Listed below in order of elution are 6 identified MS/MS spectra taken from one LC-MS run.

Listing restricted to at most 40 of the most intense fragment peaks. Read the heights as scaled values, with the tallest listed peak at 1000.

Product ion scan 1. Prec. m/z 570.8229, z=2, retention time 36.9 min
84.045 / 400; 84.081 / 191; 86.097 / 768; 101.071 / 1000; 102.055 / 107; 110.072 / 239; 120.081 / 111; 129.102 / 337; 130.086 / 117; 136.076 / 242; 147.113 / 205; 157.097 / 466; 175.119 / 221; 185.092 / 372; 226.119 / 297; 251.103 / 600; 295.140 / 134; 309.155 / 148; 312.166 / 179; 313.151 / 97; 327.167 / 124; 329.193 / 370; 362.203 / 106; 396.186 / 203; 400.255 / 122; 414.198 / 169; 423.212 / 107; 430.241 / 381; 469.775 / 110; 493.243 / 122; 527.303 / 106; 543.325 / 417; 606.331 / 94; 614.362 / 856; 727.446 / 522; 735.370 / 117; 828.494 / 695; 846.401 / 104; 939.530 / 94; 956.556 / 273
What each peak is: 84.05 -> imm. Q-17 | 86.10 -> imm. L/I | 101.07 -> imm. Q | 157.10 -> a2 | 175.12 -> y1 | 185.09 -> b2 | 226.12 -> internal PQ | 295.14 -> b3-18 | 309.16 -> internal PQT-18 | 312.17 -> y3-17 | 313.15 -> b3 | 327.17 -> internal PQT | 329.19 -> y3 | 396.19 -> b4-18 | 414.20 -> b4 | 430.24 -> y4 | 469.78 -> y9-18(2+) | 527.30 -> y10(2+) | 543.33 -> y5 | 614.36 -> y6 | 727.45 -> y7 | 828.49 -> y8 | 939.53 -> y9-17 | 956.56 -> y9
Best candidate: SPQTLALTPGR (firm, 99%)
Formula: C49H85N15O16
Theoretical neutral mass: 1139.6299 Da
Explained intensity: 74%
Backbone bonds with an ion: 9 of 10
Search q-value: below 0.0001
Protein match: TonB-dependent receptor (MXAN_0518, Q1DEY6)
Taxon: Myxococcus xanthus
Residues whose order the peaks leave open: P9-G10
Apparently also in the isolation window: DYQELMNTK (2+), giving 147.11 -> y1 | 362.20 -> y3 | 493.24 -> y4 | 606.33 -> y5 | 735.37 -> y6

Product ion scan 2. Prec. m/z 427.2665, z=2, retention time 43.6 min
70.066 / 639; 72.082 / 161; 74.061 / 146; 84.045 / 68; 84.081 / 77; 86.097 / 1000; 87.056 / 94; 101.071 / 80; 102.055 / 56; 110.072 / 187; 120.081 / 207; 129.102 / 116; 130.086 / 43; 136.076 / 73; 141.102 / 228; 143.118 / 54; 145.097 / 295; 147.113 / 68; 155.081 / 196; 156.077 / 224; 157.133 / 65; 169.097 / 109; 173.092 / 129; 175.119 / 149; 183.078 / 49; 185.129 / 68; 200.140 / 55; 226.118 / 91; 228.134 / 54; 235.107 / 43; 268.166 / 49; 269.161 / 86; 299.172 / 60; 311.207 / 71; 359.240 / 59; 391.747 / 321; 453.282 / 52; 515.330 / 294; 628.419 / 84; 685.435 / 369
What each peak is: 70.07 -> imm. P | 72.08 -> imm. V | 86.10 -> imm. L/I | 141.10 -> a2 | 155.08 -> internal PG | 157.13 -> internal AL-28 | 169.10 -> b2 | 175.12 -> y1 | 185.13 -> internal AL | 226.12 -> b3 | 228.13 -> internal GLG | 268.17 -> internal PGL | 359.24 -> y3 | 391.75 -> y8(2+) | 515.33 -> y5 | 628.42 -> y6 | 685.44 -> y7
Best candidate: APGLGVALR (firm, 99%)
Formula: C38H68N12O10
Theoretical neutral mass: 852.5181 Da
Explained intensity: 63%
Backbone bonds with an ion: 6 of 8
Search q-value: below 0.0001
Protein match: Carboxypeptidase regulatory-like domain-containing protein (MXAN_4396, Q1D454)
Taxon: Myxococcus xanthus
Residues whose order the peaks leave open: G5-V6, A7-L8

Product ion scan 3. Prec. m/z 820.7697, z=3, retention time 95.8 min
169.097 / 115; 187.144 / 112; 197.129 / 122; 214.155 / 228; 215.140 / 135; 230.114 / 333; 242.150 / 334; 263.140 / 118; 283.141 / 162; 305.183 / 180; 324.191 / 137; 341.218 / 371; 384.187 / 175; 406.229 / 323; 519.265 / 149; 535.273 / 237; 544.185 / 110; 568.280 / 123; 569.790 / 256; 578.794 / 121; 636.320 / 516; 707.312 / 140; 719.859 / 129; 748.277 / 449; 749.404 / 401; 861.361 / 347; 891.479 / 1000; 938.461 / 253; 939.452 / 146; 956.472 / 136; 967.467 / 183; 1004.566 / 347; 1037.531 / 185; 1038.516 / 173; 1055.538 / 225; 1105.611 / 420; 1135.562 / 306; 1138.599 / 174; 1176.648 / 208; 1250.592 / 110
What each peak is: 187.14 -> internal TL-28 | 197.13 -> internal TL-18 | 214.16 -> a2 | 215.14 -> internal TL | 230.11 -> internal TQ | 242.15 -> b2 | 305.18 -> y3 | 324.19 -> b3-17 | 341.22 -> b3 | 406.23 -> y4 | 535.27 -> y5 | 636.32 -> y6 | 749.40 -> y7 | 891.48 -> y9 | 938.46 -> b9-18 | 956.47 -> b9 | 1004.57 -> y10 | 1037.53 -> b10-18 | 1038.52 -> b10-17 | 1055.54 -> b10 | 1105.61 -> y11 | 1176.65 -> y12
Best candidate: QLVLGNDESVTQATLAALTETGTK (firm, 99%)
Formula: C104H178N28O40
Theoretical neutral mass: 2459.2755 Da
Explained intensity: 66%
Backbone bonds with an ion: 13 of 23
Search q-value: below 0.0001
Protein match: Uncharacterized protein (MXAN_1120, Q1DD93)
Taxon: Myxococcus xanthus
Residues whose order the peaks leave open: Q1-L2, L4-S9, T11-Q12, G22-K24

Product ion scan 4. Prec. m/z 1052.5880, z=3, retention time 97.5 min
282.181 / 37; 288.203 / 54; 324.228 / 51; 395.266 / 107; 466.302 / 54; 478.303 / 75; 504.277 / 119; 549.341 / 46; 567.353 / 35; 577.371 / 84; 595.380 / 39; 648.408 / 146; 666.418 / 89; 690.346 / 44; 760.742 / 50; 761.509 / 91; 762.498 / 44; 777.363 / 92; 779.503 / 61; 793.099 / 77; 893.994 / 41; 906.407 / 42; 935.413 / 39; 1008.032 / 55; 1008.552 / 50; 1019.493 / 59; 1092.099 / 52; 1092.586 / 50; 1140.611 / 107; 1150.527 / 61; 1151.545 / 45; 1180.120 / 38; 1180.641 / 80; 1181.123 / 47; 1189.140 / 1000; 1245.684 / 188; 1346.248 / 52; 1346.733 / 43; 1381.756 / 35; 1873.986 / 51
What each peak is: 282.18 -> b3 | 288.20 -> y2 | 324.23 -> internal PLL | 395.27 -> b4 | 466.30 -> b5 | 504.28 -> y4 | 549.34 -> b6-18 | 567.35 -> b6 | 595.38 -> internal PLLATV | 648.41 -> b7-18 | 666.42 -> b7 | 779.50 -> b8 | 893.99 -> y16(2+) | 1140.61 -> y21(2+) | 1189.14 -> y22(2+) | 1245.68 -> y23(2+)
Best candidate: APLLATVLPPPAPMPPPQPVVRPISDSELR (good, 90%)
Formula: C145H239N37O39S
Theoretical neutral mass: 3154.7577 Da
Explained intensity: 62%
Backbone bonds with an ion: 10 of 29
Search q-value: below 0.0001
Protein match: DUF4476 domain-containing protein (MXAN_5530, Q1D100)
Taxon: Myxococcus xanthus
Residues whose order the peaks leave open: A1-L3, P10-M14, P15-D26, S27-E28, L29-R30

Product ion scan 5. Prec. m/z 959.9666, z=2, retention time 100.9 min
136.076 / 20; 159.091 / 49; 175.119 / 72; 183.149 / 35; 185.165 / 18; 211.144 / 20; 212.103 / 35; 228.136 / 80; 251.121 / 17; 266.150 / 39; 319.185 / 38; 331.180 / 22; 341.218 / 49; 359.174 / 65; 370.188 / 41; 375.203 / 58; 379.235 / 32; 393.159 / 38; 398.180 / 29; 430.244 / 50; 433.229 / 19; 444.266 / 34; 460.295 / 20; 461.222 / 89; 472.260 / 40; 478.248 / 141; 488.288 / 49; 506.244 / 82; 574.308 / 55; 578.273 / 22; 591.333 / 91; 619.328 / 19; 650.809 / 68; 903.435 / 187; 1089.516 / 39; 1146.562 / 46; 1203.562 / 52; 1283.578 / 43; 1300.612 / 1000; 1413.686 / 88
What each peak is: 159.09 -> imm. W | 175.12 -> y1 | 183.15 -> internal LP-28 | 211.14 -> internal LP | 212.10 -> internal PGG | 228.14 -> internal GGL | 251.12 -> a2 | 341.22 -> internal GGLL | 359.17 -> internal MGGL | 393.16 -> b4 | 398.18 -> internal PGGW | 478.25 -> a5 | 506.24 -> b5 | 578.27 -> y5 | 591.33 -> a6 | 619.33 -> b6 | 650.81 -> y12(2+) | 903.44 -> y8 | 1089.52 -> y9 | 1203.56 -> y11 | 1283.58 -> y12-17 | 1300.61 -> y12 | 1413.69 -> y13
Best candidate: FMGGLLPGGWPEVMASNR (good, 90%)
Formula: C86H131N23O23S2
Theoretical neutral mass: 1917.9230 Da
Explained intensity: 78%
Backbone bonds with an ion: 8 of 17
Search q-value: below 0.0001
Protein match: Isopenicillin N epimerase (cefD, Q1D0C8)
Taxon: Myxococcus xanthus
Residues whose order the peaks leave open: F1-G4, P11-V13, M14-N17

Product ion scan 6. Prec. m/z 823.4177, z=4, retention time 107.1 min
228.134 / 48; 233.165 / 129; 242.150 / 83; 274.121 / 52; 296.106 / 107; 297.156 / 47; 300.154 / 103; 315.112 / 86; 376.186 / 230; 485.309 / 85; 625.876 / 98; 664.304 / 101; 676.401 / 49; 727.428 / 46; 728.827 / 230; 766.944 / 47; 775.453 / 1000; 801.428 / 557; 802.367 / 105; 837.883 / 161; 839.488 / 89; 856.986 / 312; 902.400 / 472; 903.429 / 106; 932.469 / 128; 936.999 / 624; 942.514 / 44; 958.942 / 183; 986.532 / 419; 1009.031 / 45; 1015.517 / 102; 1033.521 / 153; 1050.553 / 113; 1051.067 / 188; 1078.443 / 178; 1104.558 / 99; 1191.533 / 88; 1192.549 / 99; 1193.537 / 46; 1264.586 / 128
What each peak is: 228.13 -> internal NI | 233.17 -> a2 | 242.15 -> internal IQ | 274.12 -> internal LC(cam) | 297.16 -> internal PAQ | 300.15 -> internal PTT | 376.19 -> b3 | 625.88 -> y10(2+) | 676.40 -> y11(2+) | 766.94 -> y13-17(2+) | 775.45 -> y13(2+) | 856.99 -> y14(2+) | 937.00 -> y15(2+) | 986.53 -> y16(2+) | 1050.55 -> y17(2+) | 1078.44 -> b9 | 1191.53 -> b10
Best candidate: FLDLC(cam)AEDNIQVC(cam)YPTTPAQIFHLLRR (good, 90%)
Formula: C147H228N40O42S2
Theoretical neutral mass: 3289.6376 Da
Explained intensity: 52%
Backbone bonds with an ion: 9 of 26
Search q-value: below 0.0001
Protein match: oxoglutarate dehydrogenase (succinyl-transferring) (sucA, Q1CZK3)
Taxon: Myxococcus xanthus
Residues whose order the peaks leave open: F1-D3, L4-N9, P15-T16, P18-R27
Apparently also in the isolation window: RGSSYGAPHADEVEFAELIC(cam)ATMPAVEMVR (4+), giving 801.43 -> y7 | 932.47 -> y8 | 1033.52 -> y9 | 1104.56 -> y10 | 1264.59 -> y11

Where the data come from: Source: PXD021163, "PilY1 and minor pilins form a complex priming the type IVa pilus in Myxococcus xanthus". Organism of origin: Myxococcus xanthus DK 1622. The sample: strain: DK1622 derivative. The proteins had been digested by trypsin. Spectra from Q Exactive.